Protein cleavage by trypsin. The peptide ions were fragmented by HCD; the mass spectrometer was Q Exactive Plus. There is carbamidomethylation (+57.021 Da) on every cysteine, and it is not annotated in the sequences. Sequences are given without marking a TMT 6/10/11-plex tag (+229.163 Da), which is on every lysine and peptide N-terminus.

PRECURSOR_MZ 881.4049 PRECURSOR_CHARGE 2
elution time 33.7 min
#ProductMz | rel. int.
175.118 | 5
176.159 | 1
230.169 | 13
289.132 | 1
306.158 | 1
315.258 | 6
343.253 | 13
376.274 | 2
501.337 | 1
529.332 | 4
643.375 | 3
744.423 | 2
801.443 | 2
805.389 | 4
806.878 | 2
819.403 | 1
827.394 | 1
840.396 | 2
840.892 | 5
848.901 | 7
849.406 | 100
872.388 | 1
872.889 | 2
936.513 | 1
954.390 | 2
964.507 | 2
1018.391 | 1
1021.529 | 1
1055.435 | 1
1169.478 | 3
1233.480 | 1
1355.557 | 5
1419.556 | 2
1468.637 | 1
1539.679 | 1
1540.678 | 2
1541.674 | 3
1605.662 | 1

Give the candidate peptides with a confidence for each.
LWNTGYGCQM(+15.99)MR - 0.98

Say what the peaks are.
175.118 -> y1 +R | 306.158 -> y2 +M | 1018.391 -> y8 | 1233.480 -> y10 +NT | 1419.556 -> y11 +W | 343.253 -> b1 +L | 529.332 -> b2 +W | 643.375 -> b3 +N | 744.423 -> b4 +T | 801.443 -> b5 +G | 964.507 -> b6 +Y | 1021.529 -> b7 +G | 289.132 -> y2-NH3 | 954.390 -> y8-CH4SO | 1055.435 -> y9-CH4SO | 1169.478 -> y10-CH4SO | 1355.557 -> y11-CH4SO | 315.258 -> a1 | 501.337 -> a2 | 936.513 -> a6 | 849.406 -> precursor-CH4SO^2 | 872.889 -> precursor-NH3^2 | 230.169 -> intact tag

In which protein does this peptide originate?
Acyl-CoA dehydrogenase (E8L03_08910, A0ABX6NEM8), residues 443 to 454; it is shared, with other genes numbering 1.

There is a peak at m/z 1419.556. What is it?
You are looking at y11 at m/z 1419.556, which corresponds to the last 11 residues (WNTGYGCQMMR), charge 1+.

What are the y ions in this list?
y1, y2, y8, y10 and y11.